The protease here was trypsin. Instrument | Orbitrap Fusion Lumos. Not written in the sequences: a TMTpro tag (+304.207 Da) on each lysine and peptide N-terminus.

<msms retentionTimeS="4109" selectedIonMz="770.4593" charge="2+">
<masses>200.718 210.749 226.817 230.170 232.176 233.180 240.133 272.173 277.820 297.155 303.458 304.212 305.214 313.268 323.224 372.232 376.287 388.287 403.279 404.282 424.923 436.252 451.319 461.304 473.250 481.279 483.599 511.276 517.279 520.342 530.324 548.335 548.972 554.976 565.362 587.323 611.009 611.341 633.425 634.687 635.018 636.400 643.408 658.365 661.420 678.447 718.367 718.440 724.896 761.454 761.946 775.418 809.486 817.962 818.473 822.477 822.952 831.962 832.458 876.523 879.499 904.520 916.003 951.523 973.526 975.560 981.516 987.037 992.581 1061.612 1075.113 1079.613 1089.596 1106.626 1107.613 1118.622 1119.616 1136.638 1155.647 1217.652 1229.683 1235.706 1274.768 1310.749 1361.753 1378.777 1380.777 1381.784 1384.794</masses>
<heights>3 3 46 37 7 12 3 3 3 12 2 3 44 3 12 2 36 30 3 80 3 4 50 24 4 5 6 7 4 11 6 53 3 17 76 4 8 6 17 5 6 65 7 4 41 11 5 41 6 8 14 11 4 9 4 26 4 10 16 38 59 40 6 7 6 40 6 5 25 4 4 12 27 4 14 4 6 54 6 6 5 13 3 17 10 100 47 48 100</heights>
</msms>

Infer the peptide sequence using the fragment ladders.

Precursor record: m/z 770.4593 | charge 2+ | neutral mass 1538.904 Da.

From a start of water plus a proton (19.018), the y ions read from the C-terminal end:
y1 451.319: +432.301 = K(+304.21)
y2 565.362: +114.043 = N
y3 636.400: +71.038 = A
y4 822.477: +186.077 = W
y5 879.499: +57.022 = G
y6 992.581: +113.082 = L/I
y7 1079.613: +87.032 = S
y8 1136.638: +57.025 = G
Mass difference, last y ion to MH+: 403.27 = V with the terminal +304.21

b fragments, read from the N-terminus, starting with one proton (1.007):
b1 404.282: +403.275 = V with the terminal +304.21
b2 461.304: +57.022 = G
b3 548.335: +87.031 = S
b4 661.420: +113.085 = L/I
b5 718.440: +57.020 = G
b6 904.520: +186.080 = W
b7 975.560: +71.040 = A
b8 1089.596: +114.036 = N
Going from the last b ion to the whole peptide (MH+ minus water): 432.30 = K(+304.21)

The peptide that matches is VGSLGWANK, with a calculated mass of 1538.907 Da. Telling L from I takes more than these masses.

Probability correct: 99%
Ion assignments:
451.319,y1+
565.362,y2+
636.400,y3+
822.477,y4+
879.499,y5+
992.581,y6+
1079.613,y7+
1136.638,y8+
404.282,b1+
461.304,b2+
548.335,b3+
661.420,b4+
718.440,b5+
904.520,b6+
975.560,b7+
1089.596,b8+
1061.612,y7-H2O+
1118.622,y8-H2O+
1119.616,y8-NH3+
530.324,b3-H2O+
643.408,b4-H2O+
376.287,a1+
520.342,a3+
633.425,a4+
876.523,a6+
761.454,p-H2O++
761.946,p-NH3++
305.214,tag ion